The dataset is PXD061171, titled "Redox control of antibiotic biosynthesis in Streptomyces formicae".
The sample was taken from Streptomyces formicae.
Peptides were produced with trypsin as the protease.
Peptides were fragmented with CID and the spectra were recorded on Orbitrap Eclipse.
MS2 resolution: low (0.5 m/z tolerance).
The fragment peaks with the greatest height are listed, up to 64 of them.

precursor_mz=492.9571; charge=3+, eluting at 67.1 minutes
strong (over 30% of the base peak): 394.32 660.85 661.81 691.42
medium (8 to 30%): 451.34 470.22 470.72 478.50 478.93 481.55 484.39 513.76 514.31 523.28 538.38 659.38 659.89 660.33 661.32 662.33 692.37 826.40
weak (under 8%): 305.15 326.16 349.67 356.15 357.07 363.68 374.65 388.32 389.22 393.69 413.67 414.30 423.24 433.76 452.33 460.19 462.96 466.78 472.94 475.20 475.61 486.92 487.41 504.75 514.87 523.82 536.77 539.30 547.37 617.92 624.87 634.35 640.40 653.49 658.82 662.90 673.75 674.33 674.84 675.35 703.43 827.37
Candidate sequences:
- (tmtpro)-TSFADLSK(tmtpro) 0.90
Share of listed intensity explained: 13%; Protein: ABC transporter (Iron.B12.siderophore.hemin), periplasmic substrate-binding component (KY5_0613c, A0A291Q1L7); Position in protein: 270-277; Taxon: Streptomyces formicae
Fragment assignments: 451.34 y1, 538.38 y2, 640.40 b3, 826.40 b5, 470.22 b6++, 513.76 b7++, 452.33 y1 M+1, 539.30 y2 M+1, 827.37 b5 M+1